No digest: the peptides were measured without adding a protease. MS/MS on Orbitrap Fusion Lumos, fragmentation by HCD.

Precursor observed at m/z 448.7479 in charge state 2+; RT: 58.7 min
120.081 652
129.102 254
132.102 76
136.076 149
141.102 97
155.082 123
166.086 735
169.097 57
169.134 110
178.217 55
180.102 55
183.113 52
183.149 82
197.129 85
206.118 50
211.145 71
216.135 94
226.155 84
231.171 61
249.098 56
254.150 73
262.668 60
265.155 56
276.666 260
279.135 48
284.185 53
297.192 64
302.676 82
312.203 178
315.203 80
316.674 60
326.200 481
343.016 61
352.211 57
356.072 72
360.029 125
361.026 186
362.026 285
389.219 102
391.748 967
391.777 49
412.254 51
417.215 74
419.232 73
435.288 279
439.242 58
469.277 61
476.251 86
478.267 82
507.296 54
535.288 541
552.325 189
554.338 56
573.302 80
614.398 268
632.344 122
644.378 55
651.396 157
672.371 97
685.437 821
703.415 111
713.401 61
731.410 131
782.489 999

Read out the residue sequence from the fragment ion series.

Precursor at m/z 448.7479 and 2+, hence neutral mass 895.481 Da.

y series read C-terminus first; origin at water plus a proton (19.018):
y1 166.086: +147.068 = F
y2 265.155: +99.069 = V
y4 419.232: +154.077 = a gap that fits G + P (order open)
Interval from the last y ion to the full peptide (MH+): 477.26 = a gap that this step does not resolve

b ions read from the N-terminal end; the starting point is a proton (1.007):
b2 216.135: +215.128 = a gap that fits K + S (order open)
b3 315.203: +99.068 = V
b4 478.267: +163.064 = Y
b5 535.288: +57.021 = G
b6 632.344: +97.056 = P
b7 731.410: +99.066 = V
Step from the last b ion to MH+ less water: 147.07 = F

Reading, N- to C-terminus: (215.128 Da)VYGPVF (unresolved stretches are given as masses).

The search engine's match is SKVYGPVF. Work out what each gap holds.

215.128: SK, 215.127 by calculation
Whole peptide: calculated 895.480 Da, measured 895.481.

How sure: 99%
Peaks accounted for: 166.086 = y1, 120.081 = immonium F, 535.288 = b5, 136.076 = immonium Y, 731.410 = b7, 632.344 = b6, 703.415 = a7, 216.135 = b2, 478.267 = b4, 315.203 = b3, 417.215 = int(VYGP), 254.150 = int(GPV), 419.232 = y4, 297.192 = b3-H2O, 713.401 = b7-H2O, 316.674 = b6++, 265.155 = y2, 507.296 = a5